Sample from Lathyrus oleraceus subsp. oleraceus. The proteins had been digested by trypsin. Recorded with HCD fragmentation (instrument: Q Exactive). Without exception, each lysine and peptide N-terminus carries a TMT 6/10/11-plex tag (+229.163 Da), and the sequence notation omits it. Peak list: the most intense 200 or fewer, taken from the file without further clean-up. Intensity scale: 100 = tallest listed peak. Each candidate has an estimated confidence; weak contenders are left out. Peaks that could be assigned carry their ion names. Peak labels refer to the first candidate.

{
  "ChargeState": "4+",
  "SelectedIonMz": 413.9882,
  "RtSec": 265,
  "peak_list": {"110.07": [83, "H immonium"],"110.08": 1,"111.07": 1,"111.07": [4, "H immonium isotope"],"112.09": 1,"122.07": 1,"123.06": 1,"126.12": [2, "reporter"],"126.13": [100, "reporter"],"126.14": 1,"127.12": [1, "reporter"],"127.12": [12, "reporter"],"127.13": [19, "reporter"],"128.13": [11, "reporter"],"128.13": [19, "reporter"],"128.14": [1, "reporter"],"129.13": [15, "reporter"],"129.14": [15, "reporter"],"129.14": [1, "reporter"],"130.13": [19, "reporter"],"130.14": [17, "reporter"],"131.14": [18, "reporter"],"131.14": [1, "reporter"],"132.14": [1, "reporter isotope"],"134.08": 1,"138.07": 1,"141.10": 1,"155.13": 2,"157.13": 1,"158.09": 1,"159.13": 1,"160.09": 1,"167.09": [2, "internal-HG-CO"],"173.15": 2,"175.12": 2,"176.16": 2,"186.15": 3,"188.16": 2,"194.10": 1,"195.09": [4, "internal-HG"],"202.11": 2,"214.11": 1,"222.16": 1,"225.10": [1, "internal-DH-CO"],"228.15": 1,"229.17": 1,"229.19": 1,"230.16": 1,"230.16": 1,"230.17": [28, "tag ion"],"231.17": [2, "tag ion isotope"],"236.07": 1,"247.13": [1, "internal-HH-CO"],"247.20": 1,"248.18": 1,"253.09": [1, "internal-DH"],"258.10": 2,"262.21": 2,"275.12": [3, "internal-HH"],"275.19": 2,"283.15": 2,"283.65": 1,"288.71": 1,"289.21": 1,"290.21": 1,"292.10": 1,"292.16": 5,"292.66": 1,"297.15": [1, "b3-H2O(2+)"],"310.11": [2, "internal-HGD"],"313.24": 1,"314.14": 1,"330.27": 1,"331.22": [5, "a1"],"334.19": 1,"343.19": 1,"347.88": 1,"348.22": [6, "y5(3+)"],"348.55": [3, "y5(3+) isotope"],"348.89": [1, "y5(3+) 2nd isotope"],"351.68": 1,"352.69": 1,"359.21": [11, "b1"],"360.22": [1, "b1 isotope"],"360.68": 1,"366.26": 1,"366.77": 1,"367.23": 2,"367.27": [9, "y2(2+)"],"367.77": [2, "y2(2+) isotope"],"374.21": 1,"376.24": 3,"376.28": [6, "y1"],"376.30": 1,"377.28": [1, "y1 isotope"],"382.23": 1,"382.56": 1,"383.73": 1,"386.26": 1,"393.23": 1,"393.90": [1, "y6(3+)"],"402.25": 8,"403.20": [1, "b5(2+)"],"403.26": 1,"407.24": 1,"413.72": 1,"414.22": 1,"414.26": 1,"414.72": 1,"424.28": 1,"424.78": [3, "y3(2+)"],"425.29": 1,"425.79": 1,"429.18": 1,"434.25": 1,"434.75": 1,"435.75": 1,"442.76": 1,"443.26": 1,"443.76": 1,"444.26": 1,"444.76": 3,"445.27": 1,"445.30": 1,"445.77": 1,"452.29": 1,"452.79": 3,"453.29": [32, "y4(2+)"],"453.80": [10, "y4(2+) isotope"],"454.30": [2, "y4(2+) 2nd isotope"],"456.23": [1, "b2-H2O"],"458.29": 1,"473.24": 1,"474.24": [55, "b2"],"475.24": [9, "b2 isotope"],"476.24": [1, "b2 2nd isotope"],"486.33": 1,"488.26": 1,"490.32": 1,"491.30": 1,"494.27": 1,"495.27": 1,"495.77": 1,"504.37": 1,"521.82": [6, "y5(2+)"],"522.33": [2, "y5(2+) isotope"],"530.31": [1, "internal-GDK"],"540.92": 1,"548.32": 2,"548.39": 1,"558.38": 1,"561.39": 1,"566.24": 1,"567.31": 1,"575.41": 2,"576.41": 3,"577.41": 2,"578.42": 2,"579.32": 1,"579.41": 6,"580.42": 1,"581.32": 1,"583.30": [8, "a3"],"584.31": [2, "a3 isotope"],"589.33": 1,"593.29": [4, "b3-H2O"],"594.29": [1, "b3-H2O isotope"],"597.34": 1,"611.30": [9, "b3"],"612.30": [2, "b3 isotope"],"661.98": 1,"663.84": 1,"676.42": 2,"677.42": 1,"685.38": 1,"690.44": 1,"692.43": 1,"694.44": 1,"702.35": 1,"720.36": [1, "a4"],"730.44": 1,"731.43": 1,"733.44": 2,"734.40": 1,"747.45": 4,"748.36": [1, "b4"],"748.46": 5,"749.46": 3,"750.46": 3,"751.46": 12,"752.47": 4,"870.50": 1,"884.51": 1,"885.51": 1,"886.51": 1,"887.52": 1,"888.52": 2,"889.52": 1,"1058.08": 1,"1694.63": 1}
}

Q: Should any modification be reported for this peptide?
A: No, there is none to report.

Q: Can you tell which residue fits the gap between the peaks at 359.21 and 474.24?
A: Subtraction gives 115.03, which matches the residue mass of aspartate (D) (115.03).

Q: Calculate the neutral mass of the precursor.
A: 1651.924 Da [(m/z − 1.00728) × 4].

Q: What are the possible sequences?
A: EDHHGDKK
Probability correct: 0.99
Not ruled out: none close

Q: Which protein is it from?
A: Dehydrin DHN1 (DHN1, P28639, Pisum sativum), residues 114 to 121.

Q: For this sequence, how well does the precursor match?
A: That is an error of -0.8 ppm, since the calculated m/z is 413.9885.

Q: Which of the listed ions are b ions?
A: b1, b2, b3, b4 and b5.

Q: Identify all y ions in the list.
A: y1, y2, y3, y4, y5 and y6.